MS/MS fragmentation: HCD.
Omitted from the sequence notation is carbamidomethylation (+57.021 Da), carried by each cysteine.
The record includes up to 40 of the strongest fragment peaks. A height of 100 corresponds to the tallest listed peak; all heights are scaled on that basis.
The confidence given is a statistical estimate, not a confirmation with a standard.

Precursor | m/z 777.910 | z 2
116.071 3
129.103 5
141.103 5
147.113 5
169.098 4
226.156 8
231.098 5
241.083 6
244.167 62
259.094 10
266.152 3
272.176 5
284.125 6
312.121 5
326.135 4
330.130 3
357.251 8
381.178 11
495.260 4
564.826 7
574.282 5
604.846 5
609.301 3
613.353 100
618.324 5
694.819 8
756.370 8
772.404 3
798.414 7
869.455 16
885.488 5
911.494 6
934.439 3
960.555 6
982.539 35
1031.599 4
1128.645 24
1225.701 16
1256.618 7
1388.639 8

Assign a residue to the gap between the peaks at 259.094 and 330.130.
The gap equals 71.036 and corresponds to alanine (A), which has a residue mass of 71.037.

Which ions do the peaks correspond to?
147.113 y_1; 244.167 y_2; 357.251 y_3; 960.555 y_8; 1031.599 y_9; 1128.645 y_10; 564.826 y_10++; 1225.701 y_11; 613.353 y_11++; 259.094 b_2; 330.130 b_3; 129.103 y_1-H2O; 226.156 y_2-H2O; 241.083 b_2-H2O; 312.121 b_3-H2O; 231.098 a_2; 141.103 int(AP-CO); 169.098 int(AP); 266.152 int(APP); 495.260 int(PPATQ); 609.301 int(PPATQN)

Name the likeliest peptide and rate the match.
EEAPPATQNFIIPK
Estimated probability: 99%

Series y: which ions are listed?
y1, y2, y3, y8, y9, y10 and y11.

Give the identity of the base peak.
That peak, m/z 613.353, is y_11++: the last 11 residues (PPATQNFIIPK), charge 2+.

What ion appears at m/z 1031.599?
The annotation at m/z 1031.599 is y_9, which stands for the last 9 residues (ATQNFIIPK), charge 1+.